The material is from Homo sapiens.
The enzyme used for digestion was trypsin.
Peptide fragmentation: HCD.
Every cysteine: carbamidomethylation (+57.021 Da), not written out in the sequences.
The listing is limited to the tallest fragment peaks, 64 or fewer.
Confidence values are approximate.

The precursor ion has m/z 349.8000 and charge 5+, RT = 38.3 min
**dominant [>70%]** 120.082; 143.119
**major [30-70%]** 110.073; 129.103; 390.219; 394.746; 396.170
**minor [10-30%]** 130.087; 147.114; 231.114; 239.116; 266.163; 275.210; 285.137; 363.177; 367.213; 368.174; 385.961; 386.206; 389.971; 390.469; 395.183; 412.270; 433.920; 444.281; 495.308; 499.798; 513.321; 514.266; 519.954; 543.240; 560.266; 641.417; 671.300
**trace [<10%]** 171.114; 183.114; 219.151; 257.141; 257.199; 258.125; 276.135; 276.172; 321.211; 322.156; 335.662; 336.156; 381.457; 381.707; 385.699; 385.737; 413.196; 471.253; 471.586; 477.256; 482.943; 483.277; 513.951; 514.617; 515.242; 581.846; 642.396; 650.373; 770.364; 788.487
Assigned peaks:
110.073 → immonium H
120.082 → immonium F
129.103 → y1-H2O
130.087 → y1-NH3
143.119 → a2
147.114 → y1
171.114 → b2
239.116 → internal-TH
257.141 → internal-FH-CO
257.199 → y2-H2O
266.163 → internal-HK
275.210 → y2
276.135 → internal-QF
276.172 → internal-FK
285.137 → internal-FH
321.211 → y5++
367.213 → internal-KTH
385.737 → y6-H2O++
394.746 → y6++
412.270 → y3
413.196 → internal-QFH
433.920 → y10+++
444.281 → y7++
482.943 → y11+++
495.308 → y4-H2O
499.798 → y8-NH3++
513.321 → y4
560.266 → internal-QFHF
581.846 → y9++
641.417 → y5
650.373 → y10++
788.487 → y6
Peptide candidates:
1) GLQFHFQVFKTHKK, very strong
Mods: none
Molecular formula: C84H125N23O18
Share of listed intensity explained: 61%
Protein: Histone-lysine N-methyltransferase SETMAR (SETMAR, Q53H47)
Organism: Homo sapiens